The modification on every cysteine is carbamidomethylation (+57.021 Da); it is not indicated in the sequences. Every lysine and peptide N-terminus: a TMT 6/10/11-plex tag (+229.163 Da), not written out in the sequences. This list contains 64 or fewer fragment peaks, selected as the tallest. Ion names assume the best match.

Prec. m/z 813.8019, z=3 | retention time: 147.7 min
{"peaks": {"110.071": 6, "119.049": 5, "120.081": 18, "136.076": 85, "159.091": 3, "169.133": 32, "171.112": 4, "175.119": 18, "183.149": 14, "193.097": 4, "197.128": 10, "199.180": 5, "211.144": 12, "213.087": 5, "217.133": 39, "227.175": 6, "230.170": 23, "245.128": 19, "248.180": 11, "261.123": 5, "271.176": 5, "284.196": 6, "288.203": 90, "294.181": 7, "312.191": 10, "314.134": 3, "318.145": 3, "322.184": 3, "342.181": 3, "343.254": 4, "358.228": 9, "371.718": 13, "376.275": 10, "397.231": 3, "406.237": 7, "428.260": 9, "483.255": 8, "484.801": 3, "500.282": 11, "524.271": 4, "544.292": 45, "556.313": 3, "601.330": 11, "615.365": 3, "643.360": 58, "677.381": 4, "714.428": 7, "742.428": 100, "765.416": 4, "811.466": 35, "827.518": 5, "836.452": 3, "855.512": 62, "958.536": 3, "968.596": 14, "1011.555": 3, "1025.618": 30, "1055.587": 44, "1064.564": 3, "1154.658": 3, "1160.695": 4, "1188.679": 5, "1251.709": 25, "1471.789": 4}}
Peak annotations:
m/z 120.08: imm. F
m/z 136.08: imm. Y
m/z 169.13: PV-CO internal
m/z 171.11: LG internal
m/z 175.12: y1
m/z 183.15: PL-CO internal
m/z 197.13: PV internal
m/z 199.18: LL-CO internal
m/z 211.14: PL internal
m/z 213.09: PD internal
m/z 217.13: PF-CO internal
m/z 227.18: LL internal
m/z 230.17: intact tag
m/z 245.13: PF internal
m/z 261.12: YP internal
m/z 271.18: y2-NH3
m/z 284.20: LLG internal
m/z 288.20: y2
m/z 294.18: PVP internal
m/z 312.19: PLT internal
m/z 314.13: TPD internal
m/z 318.15: GYP internal
m/z 342.18: PFP internal
m/z 358.23: b1
m/z 397.23: y7-H2O^2
m/z 406.24: y7^2
m/z 483.26: y4-NH3
m/z 500.28: y4
m/z 524.27: PLTPD internal
m/z 544.29: b3
m/z 556.31: PFPLT internal
m/z 601.33: y5
m/z 615.37: a4
m/z 643.36: b4
m/z 714.43: a5
m/z 742.43: b5
m/z 811.47: y7
m/z 827.52: a6
m/z 855.51: b6
m/z 958.54: y8
m/z 968.60: b7
m/z 1025.62: b8
m/z 1055.59: y9
m/z 1154.66: y10
m/z 1188.68: b9
m/z 1251.71: y11
m/z 1471.79: y13
Potential peptides:
- QADVVLLGYPVPFPLTPDIR - 99%
PTMs: only the fixed ones | Chemical formula: C113[13C]4H184N25[15N]O30 | Theoretical neutral mass: 2438.3776 Da | Error: +2.6 ppm | Cleavages seen: 16 of 19 | Protein: Protein-glucosylgalactosylhydroxylysine glucosidase (Pgghg, Q8BP56) | Location: 498-517 | Order not shown by the fragments: A2-D3, P14-L15, P17-D18

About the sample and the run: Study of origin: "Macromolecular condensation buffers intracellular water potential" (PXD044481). Source organism: Mus musculus. Experimental condition: material: primary lung fibroblasts; tmt channels: control, hypoosmotic, hyperosmotic, low temperature, high temperature (duplicates) mixed in one run. For digestion, trypsin was used. The instrument in this experiment was Q Exactive; ions were fragmented by HCD.